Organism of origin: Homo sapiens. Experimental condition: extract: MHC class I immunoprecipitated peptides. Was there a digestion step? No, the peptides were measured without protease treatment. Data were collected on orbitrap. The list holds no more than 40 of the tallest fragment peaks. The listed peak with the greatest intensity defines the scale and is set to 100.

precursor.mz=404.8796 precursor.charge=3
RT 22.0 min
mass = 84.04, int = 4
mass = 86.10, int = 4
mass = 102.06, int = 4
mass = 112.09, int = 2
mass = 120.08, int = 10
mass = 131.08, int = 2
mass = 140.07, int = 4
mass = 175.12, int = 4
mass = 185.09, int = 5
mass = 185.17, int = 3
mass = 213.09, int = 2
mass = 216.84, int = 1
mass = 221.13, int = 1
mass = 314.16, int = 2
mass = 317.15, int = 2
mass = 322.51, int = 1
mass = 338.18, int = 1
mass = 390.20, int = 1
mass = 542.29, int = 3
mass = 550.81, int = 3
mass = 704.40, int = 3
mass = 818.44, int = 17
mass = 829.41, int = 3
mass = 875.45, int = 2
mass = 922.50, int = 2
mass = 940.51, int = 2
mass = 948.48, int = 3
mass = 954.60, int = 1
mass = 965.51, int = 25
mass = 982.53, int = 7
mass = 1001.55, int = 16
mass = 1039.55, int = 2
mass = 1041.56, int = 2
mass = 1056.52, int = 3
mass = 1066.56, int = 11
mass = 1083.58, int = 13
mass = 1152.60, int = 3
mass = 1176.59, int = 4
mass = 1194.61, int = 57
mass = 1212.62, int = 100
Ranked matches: {"ETFNRARYR": 0.99}
Elemental formula: C52H81N19O15
Monoisotopic mass: 1211.6160 Da
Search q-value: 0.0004
From protein: Ectopic P granules protein 5 homolog (EPG5, Q9HCE0)
Species: Homo sapiens
Measured neutral mass: 1211.617 Da
Residues the ladder does not order: F3-R7
Fragment ions: y1 175.12, y2 338.18, y7 982.53, y8 1083.58, y8 2+ 542.29, b7 875.45, y5-NH3 704.40, y6-NH3 818.44, y7-NH3 965.51, y8-NH3 1066.56, b2-H2O 213.09, a1 102.06, prec 1212.62, immonium E-H2O 84.04, immonium R-NH3 112.09, immonium F 120.08